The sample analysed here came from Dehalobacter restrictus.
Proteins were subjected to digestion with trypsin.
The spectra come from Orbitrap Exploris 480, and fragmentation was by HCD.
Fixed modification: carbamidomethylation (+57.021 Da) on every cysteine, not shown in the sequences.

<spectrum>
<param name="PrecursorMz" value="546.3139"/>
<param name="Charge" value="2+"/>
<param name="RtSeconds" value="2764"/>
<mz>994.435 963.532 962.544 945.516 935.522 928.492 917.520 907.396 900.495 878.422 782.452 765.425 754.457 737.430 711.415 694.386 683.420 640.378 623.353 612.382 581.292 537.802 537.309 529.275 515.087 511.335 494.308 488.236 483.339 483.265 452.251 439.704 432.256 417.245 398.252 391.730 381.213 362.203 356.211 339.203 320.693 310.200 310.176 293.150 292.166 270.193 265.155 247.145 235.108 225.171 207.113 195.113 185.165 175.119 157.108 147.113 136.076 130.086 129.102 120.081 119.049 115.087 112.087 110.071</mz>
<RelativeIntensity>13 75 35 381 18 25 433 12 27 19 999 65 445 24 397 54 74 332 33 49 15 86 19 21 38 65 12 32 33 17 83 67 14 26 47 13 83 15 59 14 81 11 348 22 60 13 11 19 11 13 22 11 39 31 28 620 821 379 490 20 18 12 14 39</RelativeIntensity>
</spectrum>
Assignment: RLQLEAAYK, confident
Modifications: none | Explained intensity: 90% | Protein: ATP-binding cassette domain-containing protein (GQ588_08455, A0A857DJJ2) | Protein's organism: Dehalobacter restrictus | Measured neutral mass: 1090.613 Da | Residues the ladder does not order: none
Labelled peaks:
782.452  b7
136.076  Imm-Y
147.113  y1
129.102  y1-H2O
754.457  a7
917.520  a8
711.415  b6
945.516  b8
130.086  y1-NH3
310.176  y2
640.378  b5
537.802  p-NH3++
452.251  y4
381.213  y3
320.693  b5++
683.420  a6
765.425  b7-NH3
511.335  b4
292.166  y2-H2O
356.211  b6++
612.382  a5
398.252  b3
623.353  b5-NH3
483.339  a4
928.492  b8-NH3
293.150  y2-NH3
207.113  internal AY-CO
537.309  p-H2O++
935.522  y8
581.292  y5
112.087  Imm-R-NH3
270.193  b2
391.730  b7++
494.308  b4-NH3
235.108  internal AY